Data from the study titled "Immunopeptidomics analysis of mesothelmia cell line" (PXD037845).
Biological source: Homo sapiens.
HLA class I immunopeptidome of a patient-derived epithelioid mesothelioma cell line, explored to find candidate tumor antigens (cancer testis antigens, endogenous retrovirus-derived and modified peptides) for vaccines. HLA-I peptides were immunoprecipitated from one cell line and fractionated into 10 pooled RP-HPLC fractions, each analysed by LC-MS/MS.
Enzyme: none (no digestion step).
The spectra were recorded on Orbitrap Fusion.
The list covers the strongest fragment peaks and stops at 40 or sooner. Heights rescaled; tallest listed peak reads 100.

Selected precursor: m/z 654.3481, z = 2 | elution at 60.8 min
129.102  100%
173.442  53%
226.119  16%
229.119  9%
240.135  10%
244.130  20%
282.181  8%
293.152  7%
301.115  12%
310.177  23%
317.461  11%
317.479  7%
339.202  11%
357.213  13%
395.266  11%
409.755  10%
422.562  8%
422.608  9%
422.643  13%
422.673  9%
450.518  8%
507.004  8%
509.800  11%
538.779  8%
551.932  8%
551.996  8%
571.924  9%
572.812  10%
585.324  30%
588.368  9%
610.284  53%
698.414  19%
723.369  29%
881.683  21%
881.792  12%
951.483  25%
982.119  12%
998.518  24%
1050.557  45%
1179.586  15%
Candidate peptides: {"KEVEVIGGADKY": "99%"}
Calculated monoisotopic mass: 1306.6769 Da; Precursor mass error: +3.6 ppm; Explained intensity: 48%; Backbone bonds with an ion: 6 of 11; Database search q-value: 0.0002; Protein: Thymidine kinase, cytosolic (TK1, P04183); Location: 170-181
Labelled peaks:
310.177  y2
610.284  y6
723.369  y7
951.483  y9
1050.557  y10
1179.586  y11
357.213  b3
585.324  b5
698.414  b6
998.518  b10
293.152  y2-NH3
240.135  b2-H2O
339.202  b3-H2O
229.119  EV internal
244.130  DK internal
301.115  GGAD internal